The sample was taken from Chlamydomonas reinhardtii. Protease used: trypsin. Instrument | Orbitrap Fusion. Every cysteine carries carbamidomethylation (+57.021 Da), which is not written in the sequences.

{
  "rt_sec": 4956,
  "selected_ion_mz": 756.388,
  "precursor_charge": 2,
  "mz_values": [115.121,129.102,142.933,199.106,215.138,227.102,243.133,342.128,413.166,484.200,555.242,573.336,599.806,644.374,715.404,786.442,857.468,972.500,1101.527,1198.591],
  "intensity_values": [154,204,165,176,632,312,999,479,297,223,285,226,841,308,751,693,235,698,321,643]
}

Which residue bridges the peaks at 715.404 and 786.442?
The residue matching the gap of 71.038 is alanine (A), residue mass 71.037.

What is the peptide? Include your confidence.
LEAPEDAAAAAAAAAAK
Reliability: firm

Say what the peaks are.
y1-18 (129.102); internal PE-28 (199.106); a2 (215.138); internal PE (227.102); b2 (243.133); internal PED (342.128); internal APED (413.166); internal PEDAA (484.200); y7 (573.336); y14^2 (599.806); y8 (644.374); y9 (715.404); y10 (786.442); y11 (857.468); y12 (972.500); y13 (1101.527); y14 (1198.591)

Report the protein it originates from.
methionine--tRNA ligase (CHLRE_12g487100v5, A0A2K3D2C1), residues 601 to 617.

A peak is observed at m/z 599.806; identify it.
m/z 599.806 = y14^2; the last 14 residues (PEDAAAAAAAAAAK), charge 2+.